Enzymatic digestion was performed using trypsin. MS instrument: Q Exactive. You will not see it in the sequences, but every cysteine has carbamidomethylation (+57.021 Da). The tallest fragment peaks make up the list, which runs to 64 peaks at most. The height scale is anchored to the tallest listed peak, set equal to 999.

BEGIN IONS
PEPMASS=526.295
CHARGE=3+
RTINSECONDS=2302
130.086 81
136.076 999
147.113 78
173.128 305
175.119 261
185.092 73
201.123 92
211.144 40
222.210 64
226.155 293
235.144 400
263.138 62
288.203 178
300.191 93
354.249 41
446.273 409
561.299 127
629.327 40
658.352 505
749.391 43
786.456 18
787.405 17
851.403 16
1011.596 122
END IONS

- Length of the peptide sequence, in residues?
  14 residues.

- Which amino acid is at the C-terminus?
  Arginine [R].

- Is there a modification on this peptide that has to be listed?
  Modified: yes (deamidation on N10).

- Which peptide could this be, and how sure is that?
  VYTTTPKKPN[+0.9840]SALR [near certain, 99%]

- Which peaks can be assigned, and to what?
  immonium Y 136.076; y6 658.352; y4 446.273; a2 235.144; internal PK 226.155; y1 175.119; y2 288.203; y5 561.299; y9 1011.596; b2 263.138; internal PKK 354.249

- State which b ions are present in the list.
  b2.

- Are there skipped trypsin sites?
  Yes, 1; the enzyme did not cut after K7.

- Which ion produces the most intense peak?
  The ion observed at m/z 136.076 is immonium Y. It represents the immonium ion of tyrosine.